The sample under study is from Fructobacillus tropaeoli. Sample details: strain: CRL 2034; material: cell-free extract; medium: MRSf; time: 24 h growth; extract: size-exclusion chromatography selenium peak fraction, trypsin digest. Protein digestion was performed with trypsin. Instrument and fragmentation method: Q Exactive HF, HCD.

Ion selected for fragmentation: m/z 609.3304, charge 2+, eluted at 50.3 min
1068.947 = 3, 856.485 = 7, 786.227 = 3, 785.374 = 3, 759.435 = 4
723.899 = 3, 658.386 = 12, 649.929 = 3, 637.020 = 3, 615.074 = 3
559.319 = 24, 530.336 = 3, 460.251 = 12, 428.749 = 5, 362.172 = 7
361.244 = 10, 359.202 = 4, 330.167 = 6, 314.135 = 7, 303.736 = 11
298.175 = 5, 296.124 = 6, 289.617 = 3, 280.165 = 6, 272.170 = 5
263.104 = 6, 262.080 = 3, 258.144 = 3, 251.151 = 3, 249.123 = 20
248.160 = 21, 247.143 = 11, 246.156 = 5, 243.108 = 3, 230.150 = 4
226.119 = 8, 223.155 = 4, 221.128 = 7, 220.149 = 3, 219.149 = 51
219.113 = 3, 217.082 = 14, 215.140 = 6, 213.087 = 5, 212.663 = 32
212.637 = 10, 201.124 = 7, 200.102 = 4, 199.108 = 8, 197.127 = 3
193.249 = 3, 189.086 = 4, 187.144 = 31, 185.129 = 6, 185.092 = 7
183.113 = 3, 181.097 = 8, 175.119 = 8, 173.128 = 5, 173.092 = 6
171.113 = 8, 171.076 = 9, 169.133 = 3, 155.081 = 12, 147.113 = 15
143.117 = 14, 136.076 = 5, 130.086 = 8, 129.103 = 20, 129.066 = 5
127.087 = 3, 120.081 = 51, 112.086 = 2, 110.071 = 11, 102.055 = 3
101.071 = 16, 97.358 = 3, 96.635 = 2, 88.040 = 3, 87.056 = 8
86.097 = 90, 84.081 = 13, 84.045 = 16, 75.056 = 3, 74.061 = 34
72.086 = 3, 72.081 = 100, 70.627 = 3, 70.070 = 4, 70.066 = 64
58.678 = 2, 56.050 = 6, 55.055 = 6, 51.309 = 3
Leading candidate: VFDPTVVTSPR [high]
Mods: none | Monoisotopic mass: 1216.6452 Da | Error: +0.9 ppm | Neutral mass: 1216.646 Da | Order taken from the database: V1-F2
What each peak is:
P immonium 70.066
V immonium 72.081
T immonium 74.061
D immonium 88.040
R-NH3 immonium 112.086
F immonium 120.081
y1 175.119
a2 219.149
b2 247.143
y2 272.170
y5²⁺ 280.165
int(DPT-H2O) 296.124
int(PTV) 298.175
int(DPT) 314.135
y3 359.202
b3 362.172
y8²⁺ 428.749
y4 460.251
y5 559.319
y6 658.386
y7 759.435
y8 856.485